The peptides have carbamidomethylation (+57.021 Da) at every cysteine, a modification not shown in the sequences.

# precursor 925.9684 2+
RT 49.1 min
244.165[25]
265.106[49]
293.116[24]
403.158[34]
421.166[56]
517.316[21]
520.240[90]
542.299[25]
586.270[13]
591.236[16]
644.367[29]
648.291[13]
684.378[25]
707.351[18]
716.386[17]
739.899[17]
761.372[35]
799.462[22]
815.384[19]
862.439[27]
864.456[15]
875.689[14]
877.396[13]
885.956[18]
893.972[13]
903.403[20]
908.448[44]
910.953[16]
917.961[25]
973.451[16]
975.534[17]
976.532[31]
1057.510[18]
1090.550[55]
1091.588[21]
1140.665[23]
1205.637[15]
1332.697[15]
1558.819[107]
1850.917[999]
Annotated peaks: 244.165 [y2 +PK], 644.367 [y6], 862.439 [y8 +AM[+15.9949]], 975.534 [y9 +I], 1090.550 [y10 +D], 1558.819 [y14], 293.116 [b2 +EY], 421.166 [b3 +Q], 520.240 [b4 +V], 648.291 [b5 +Q], 761.372 [b6 +L], 403.158 [b3-H2O], 1850.917 [precursor]
Interpretation: EYQVQLDIAM[+15.9949]QSGKPK
Match confidence: very high
Alternative assignments: none close
Mods: oxidation on M10
Calculated mass: 1849.9244 Da
Precursor mass error: -1.2 ppm
Intensity explained: 73%
Backbone bonds with an ion: 9 of 15
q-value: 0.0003

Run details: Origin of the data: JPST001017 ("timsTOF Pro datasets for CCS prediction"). The sample was sourced from Escherichia coli. enzyme=trypsin. The instrument in this experiment was timsTOF Pro.